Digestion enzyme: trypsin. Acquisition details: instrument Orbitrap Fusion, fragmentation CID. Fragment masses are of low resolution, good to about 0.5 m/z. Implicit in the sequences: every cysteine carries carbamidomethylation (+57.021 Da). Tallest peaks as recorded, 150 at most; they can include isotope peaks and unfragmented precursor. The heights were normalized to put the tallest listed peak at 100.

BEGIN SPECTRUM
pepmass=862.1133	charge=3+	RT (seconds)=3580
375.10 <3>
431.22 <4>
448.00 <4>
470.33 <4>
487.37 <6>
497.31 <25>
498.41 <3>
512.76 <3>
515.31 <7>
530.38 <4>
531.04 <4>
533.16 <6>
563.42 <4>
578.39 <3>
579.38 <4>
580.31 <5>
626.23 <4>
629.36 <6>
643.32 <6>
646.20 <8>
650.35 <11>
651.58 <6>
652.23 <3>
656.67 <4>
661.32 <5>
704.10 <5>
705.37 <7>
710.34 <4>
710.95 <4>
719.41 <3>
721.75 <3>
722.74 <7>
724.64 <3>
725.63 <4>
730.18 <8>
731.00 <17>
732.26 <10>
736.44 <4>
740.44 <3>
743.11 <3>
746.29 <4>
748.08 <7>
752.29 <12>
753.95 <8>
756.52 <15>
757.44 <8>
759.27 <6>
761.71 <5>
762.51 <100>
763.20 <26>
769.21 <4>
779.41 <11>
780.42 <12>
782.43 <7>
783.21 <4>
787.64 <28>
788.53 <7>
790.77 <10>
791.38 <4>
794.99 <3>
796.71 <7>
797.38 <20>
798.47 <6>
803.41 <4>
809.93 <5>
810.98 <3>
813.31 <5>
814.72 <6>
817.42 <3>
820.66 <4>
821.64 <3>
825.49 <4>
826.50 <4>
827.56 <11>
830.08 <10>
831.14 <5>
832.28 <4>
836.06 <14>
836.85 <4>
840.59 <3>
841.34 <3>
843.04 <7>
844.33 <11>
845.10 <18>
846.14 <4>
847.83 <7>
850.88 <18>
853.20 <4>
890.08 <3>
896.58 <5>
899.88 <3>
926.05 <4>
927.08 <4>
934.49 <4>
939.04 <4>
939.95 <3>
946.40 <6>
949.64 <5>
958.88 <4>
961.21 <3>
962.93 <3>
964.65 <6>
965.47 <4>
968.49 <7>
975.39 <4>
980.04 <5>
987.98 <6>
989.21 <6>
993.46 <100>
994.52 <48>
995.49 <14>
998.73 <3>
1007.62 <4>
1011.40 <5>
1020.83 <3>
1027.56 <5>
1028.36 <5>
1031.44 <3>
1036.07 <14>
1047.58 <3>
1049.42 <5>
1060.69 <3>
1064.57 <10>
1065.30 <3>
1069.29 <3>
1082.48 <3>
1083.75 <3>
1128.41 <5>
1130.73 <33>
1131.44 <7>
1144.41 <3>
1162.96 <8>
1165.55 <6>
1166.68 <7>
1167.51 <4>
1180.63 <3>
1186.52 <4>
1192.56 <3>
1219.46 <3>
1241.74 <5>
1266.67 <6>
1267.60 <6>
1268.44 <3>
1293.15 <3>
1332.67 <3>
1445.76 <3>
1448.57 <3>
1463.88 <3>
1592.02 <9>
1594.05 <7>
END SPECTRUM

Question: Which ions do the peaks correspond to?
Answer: 579.38 is y5+ | 650.35 is y6+ +A | 797.38 is y7+ +F | 993.46 is y9+ +PV | 1064.57 is y10+ +A | 1165.55 is y11+ +T | 1266.67 is y12+ +T | 515.31 is b5+ | 756.52 is b7+ +LK | 1592.02 is b15+ | 845.10 is b16++ +P | 780.42 is y7-NH3+ | 787.64 is b15-H2O++ | 836.06 is b16-H2O++ | 827.56 is a8+ | 497.31 is b5-H2O+ or y9++ | 779.41 is y14++ or y7-H2O+ | 757.44 is b7+ 13C | 798.47 is y7+ 13C | 994.52 is y9+ 13C

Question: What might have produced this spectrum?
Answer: ISNTVLKVGDQYTTAPVFASDDSR (secure)

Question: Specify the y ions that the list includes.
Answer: y5, y6, y7, y9, y10, y11 and y12.

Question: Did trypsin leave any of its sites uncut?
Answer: Yes; the enzyme missed 1, after K7.

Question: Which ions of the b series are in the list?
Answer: b5, b7, b15 and b16.